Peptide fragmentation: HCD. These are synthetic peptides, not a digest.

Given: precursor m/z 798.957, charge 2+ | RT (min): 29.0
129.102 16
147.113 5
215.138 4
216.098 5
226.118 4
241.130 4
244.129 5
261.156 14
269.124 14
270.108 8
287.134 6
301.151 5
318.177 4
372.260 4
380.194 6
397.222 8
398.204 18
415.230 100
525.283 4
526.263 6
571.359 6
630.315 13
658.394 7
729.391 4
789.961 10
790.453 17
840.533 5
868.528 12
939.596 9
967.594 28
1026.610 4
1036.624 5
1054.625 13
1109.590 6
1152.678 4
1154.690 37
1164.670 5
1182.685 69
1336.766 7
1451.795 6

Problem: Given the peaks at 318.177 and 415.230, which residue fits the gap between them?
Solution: Observed difference: 97.053. Matching residue: proline (P). Residue mass: 97.053.

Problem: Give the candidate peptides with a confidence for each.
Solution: LTLSRSPLVSQPGNK
Conf.: confident, 99%

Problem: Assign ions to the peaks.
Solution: y1-H2O 129.102; y1 147.113; b2 215.138; int SQ 216.098; int QP 226.118; y2-NH3 244.129; y2 261.156; int PGN 269.124; y3-NH3 301.151; y3 318.177; y4-H2O 397.222; y4-NH3 398.204; y4 415.230; y5-NH3 526.263; b5 571.359; y6 630.315; b6 658.394; y7 729.391; p-H2O(2+) 789.961; p-NH3(2+) 790.453; a8 840.533; b8 868.528; a9 939.596; b9 967.594; b10-H2O 1036.624; b10 1054.625; a11 1154.690; b11-H2O 1164.670; b11 1182.685; b13 1336.766